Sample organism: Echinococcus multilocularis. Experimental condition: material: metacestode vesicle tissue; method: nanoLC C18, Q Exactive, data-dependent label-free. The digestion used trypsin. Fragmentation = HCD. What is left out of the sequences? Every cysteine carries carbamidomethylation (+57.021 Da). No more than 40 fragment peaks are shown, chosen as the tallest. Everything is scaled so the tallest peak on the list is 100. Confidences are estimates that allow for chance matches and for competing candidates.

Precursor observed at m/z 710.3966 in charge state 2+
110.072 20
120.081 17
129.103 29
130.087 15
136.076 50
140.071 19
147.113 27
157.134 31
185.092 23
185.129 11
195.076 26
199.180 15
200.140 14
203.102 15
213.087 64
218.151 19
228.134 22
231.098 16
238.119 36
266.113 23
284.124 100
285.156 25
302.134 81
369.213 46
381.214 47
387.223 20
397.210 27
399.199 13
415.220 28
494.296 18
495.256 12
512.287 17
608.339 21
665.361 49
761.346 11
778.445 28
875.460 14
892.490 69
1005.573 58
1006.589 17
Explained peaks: 147.113 [y1 +K], 218.151 [y2 +A], 381.214 [y3 +Y], 494.296 [y4 +I], 608.339 [y5 +N], 665.361 [y6 +G], 778.445 [y7 +L], 892.490 [y8 +N], 1005.573 [y9 +I], 231.098 [b2 +ET], 302.134 [b3 +A], 415.220 [b4 +I], 129.103 [y1-H2O], 130.087 [y1-NH3], 200.140 [y2-H2O], 875.460 [y8-NH3], 213.087 [b2-H2O], 284.124 [b3-H2O], 397.210 [b4-H2O], 203.102 [a2], 387.223 [a4], 157.134 [internal AI-CO], 185.129 [internal AI], 228.134 [internal IN], 285.156 [internal NLG], 399.199 [internal NLGN], 136.076 [immonium Y]
Peptide matches:
* ETAIINLGNIYAK, 99%
Modified residues: none
Error: +1.2 ppm
Bond coverage: 11 of 12
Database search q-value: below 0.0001
Source protein: 26S proteasome non ATPase regulatory subunit (EmuJ_000736900, A0A068Y5K8)
Location: 44-56
Organism: Echinococcus multilocularis
Observed mass: 1418.779 Da
Stretches of unproven order: E1-T2